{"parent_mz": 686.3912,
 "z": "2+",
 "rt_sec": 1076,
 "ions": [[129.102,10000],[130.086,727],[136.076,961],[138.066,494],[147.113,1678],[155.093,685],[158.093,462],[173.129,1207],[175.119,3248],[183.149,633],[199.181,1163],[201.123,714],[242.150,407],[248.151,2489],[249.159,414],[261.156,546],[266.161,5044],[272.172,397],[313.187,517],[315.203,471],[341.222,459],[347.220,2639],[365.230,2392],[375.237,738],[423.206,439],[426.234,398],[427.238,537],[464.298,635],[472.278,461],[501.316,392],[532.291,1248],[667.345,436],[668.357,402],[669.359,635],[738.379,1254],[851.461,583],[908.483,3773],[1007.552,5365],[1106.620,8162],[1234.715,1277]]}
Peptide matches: {"HKVVGIAYETVR": "99%"}
Modified residues: none
Elemental formula: C62H102N18O17
Theoretical neutral mass: 1370.7670 Da
Backbone bonds with an ion: 9 of 11
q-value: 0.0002
Residues the ladder does not order: Y8-E9, T10-V11
Fragment annotation:
mz,ion
1106.620,y10
1007.552,y9
266.161,b2
908.483,y8
175.119,y1
347.220,b3-H2O
248.151,b2-H2O
365.230,b3
1234.715,y11
738.379,y6
173.129,int(TV-CO)
136.076,imm(Y)
375.237,y3
201.123,int(TV)
464.298,b4
851.461,y7
158.093,y1-NH3
667.345,y5
242.150,int(GIA)
426.234,y7(2+)

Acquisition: Proteins were cut into peptides with trypsin. Spectra from Q Exactive HF, fragmentation method HCD.